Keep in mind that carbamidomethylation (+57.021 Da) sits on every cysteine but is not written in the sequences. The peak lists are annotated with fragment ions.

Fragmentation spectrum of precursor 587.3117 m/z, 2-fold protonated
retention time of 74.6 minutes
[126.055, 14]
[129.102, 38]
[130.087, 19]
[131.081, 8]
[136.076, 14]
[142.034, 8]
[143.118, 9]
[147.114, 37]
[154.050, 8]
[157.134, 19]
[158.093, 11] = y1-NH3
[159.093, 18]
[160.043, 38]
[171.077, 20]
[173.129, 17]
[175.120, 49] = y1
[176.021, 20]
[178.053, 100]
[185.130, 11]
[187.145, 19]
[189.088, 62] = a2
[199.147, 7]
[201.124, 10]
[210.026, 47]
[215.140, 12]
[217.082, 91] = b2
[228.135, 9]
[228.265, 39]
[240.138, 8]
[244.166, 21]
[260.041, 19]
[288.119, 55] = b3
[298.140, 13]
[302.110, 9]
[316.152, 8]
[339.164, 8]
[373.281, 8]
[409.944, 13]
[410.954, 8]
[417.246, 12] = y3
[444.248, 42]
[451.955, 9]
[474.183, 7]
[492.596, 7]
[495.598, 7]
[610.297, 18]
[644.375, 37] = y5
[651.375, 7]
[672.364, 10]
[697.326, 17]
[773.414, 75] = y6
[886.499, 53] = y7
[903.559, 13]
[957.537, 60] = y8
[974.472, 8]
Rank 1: SEALENLIER
Posterior probability: 0.99
Lower-ranked matches: none found
Mods: none
Precursor mass error: +4.4 ppm
Explained intensity: 39%
Backbone bonds with an ion: 6 of 9
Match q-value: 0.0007
Precursor neutral mass: 1172.609 Da
Order taken from the database: S1-E2, N6-L7, I8-E9

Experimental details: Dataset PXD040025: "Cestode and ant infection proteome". The sample originates from Temnothorax nylanderi. The sample was digested using trypsin. Acquisition details: instrument Q Exactive HF, fragmentation HCD.